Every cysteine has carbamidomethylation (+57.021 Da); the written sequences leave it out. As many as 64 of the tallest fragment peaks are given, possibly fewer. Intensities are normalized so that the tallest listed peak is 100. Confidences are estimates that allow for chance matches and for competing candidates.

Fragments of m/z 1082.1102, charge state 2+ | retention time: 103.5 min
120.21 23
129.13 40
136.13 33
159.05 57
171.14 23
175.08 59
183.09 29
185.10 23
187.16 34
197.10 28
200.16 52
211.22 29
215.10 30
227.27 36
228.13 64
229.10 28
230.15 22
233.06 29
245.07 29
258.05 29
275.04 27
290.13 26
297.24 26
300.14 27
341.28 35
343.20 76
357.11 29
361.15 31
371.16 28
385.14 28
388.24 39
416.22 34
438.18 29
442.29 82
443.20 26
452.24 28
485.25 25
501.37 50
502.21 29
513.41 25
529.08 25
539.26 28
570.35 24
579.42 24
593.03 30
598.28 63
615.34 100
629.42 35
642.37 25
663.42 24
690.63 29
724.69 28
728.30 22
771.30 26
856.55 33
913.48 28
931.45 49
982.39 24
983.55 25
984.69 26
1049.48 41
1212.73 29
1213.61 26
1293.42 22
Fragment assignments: 175.08 is y(1), 501.37 is y(5), 629.42 is y(7), 983.55 is y(11), 1212.73 is y(14), 663.42 is y(15)^2, 215.10 is b(2), 343.20 is b(3), 442.29 is b(4), 228.13 is y(2)-18, 341.28 is y(3)-18, 197.10 is b(2)-18, 187.16 is a(2), 513.41 is a(5), 443.20 is b(4)+i, 1213.61 is y(14)+i
Interpretation: TLQVVPAELGGDAGLIGAAALAR (confidence 90%)
PTMs: none | Precursor mass error: -0.0 ppm | Intensity explained: 30% | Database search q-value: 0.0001 | Source protein: Sugar kinase (MSMEI_1324, I7FY03) | Protein's organism: Mycolicibacterium smegmatis

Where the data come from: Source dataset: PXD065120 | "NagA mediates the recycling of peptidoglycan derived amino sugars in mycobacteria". Taxonomy: Mycolicibacterium smegmatis. Sample conditions: material: whole cells; medium: Middlebrook 7H9; time: mid-exponential phase (OD600 0.8); genotype: nagA deletion mutant. The proteins underwent trypsin digestion. Instrument of acquisition: Orbitrap Fusion. Expect fragment mass errors of up to 0.5 m/z.